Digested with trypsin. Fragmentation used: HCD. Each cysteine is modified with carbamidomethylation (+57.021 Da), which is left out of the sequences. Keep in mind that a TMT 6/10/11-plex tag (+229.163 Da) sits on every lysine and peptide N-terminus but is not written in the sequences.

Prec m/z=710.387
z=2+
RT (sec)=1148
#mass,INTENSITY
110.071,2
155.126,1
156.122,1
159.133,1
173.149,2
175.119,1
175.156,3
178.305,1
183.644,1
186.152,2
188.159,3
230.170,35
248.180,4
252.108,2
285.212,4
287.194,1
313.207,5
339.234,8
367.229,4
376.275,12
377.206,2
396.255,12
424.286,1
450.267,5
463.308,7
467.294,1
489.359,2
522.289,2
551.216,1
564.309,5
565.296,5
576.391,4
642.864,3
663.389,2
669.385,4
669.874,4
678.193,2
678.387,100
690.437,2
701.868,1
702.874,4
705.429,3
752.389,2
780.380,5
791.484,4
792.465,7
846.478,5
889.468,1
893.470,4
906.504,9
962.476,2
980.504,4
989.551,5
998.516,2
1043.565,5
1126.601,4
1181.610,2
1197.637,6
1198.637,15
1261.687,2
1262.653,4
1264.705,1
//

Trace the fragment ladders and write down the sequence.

With a charge of 2+, the precursor at m/z 710.387 amounts to 1418.759 Da as a neutral molecule.

y ions in order from the C-terminus, measured from water plus a proton (19.018):
y1 376.275: +357.257 = K(+229.16)
y2 463.308: +87.033 = S
y3 576.391: +113.083 = L/I
y4 705.429: +129.038 = E
y5 792.465: +87.036 = S
y6 906.504: +114.039 = N
y7 1043.565: +137.061 = H
Last y ion to whole peptide (MH+): 376.20 = M(+15.99) with the terminal +229.16

M[+15.9949]HNSEISK is the matched peptide, and its calculated mass is 1418.759 Da. Note that the steps do not separate L from I.

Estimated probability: 99%
Fragment ions:
110.071 → imm H
230.170 → tag ion
376.275 → y1
377.206 → b1
450.267 → b2-CH4SO
463.308 → y2
522.289 → y7++
564.309 → b3-CH4SO
576.391 → y3
678.387 → precursor-CH4SO++
701.868 → precursor-NH3++
705.429 → y4
780.380 → b5-CH4SO
792.465 → y5
893.470 → b6-CH4SO
906.504 → y6
980.504 → b7-CH4SO
1043.565 → y7